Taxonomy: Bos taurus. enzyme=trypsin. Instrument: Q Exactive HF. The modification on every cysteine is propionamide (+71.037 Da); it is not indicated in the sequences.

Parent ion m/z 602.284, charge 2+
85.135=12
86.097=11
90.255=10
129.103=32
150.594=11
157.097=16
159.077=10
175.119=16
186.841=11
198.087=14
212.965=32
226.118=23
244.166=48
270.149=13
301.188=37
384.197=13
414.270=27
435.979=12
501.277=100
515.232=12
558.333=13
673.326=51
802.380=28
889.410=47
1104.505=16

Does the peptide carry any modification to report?
Modifications to report: none.

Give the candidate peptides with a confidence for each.
VGSASEGDPQTR (high)

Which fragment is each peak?
175.119 y1; 501.277 y4; 673.326 y6; 802.380 y7; 889.410 y8; 1104.505 y11; 157.097 b2; 515.232 y10-H2O^2; 226.118 b3-H2O; 129.103 a2; 159.077 SA internal

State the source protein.
UDP-N-acetylglucosamine pyrophosphorylase 1 like 1 (UAP1L1, A0AAA9SCQ9), residues 79 to 90.

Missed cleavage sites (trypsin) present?
No, none.

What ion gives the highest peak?
The peak at m/z 501.277 is the ion y4, which here means the last 4 residues (PQTR), charge 1+.